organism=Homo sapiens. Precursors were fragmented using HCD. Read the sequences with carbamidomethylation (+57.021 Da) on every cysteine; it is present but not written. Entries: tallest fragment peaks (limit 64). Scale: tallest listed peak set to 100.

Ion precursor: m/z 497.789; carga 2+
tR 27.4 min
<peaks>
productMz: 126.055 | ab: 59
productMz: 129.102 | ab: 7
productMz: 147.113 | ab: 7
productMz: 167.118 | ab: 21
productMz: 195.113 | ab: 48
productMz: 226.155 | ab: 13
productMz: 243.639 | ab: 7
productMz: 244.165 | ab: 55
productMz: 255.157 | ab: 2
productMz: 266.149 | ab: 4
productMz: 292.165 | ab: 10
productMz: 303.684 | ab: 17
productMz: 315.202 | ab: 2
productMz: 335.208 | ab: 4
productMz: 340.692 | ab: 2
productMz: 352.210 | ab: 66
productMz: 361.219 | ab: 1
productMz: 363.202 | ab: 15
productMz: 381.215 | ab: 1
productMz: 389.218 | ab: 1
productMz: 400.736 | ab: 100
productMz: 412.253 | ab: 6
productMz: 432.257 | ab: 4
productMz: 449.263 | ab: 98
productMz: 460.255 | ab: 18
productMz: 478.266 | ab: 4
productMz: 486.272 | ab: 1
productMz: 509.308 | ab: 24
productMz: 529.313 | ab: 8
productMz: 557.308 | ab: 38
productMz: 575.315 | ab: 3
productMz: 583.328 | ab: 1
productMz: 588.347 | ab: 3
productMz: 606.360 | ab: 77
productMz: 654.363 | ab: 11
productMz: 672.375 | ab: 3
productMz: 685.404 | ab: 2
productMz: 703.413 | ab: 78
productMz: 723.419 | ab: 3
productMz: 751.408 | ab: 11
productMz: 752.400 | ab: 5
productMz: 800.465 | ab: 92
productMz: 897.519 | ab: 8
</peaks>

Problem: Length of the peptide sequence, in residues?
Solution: Its length is 10 residues.

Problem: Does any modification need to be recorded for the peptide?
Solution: No modification to report.

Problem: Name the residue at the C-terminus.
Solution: It is lysine (K).

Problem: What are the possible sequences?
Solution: PPPPPPAPPK (confident)

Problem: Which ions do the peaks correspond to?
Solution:
- 400.736: y8^2
- 449.263: y9^2
- 800.465: y8
- 703.413: y7
- 606.360: y6
- 352.210: y7^2
- 244.165: y2
- 195.113: b2
- 557.308: int PPPPPA
- 509.308: y5
- 167.118: a2
- 460.255: int PPPPA
- 303.684: y6^2
- 363.202: int PPPA
- 226.155: y2-18
- 751.408: b8
- 654.363: b7
- 292.165: b3
- 897.519: y9
- 129.102: y1-18
- 147.113: y1
- 412.253: y4
- 266.149: int PPA
- 723.419: a8
- 255.157: y5^2
- 389.218: b4
- 583.328: b6
- 486.272: b5

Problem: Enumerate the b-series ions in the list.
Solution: b2, b3, b4, b5, b6, b7 and b8.

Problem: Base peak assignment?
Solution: The signal at m/z 400.736 is annotated y8^2: the last 8 residues (PPPPAPPK), charge 2+.

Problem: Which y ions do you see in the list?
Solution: y1, y2, y4, y5, y6, y7, y8 and y9.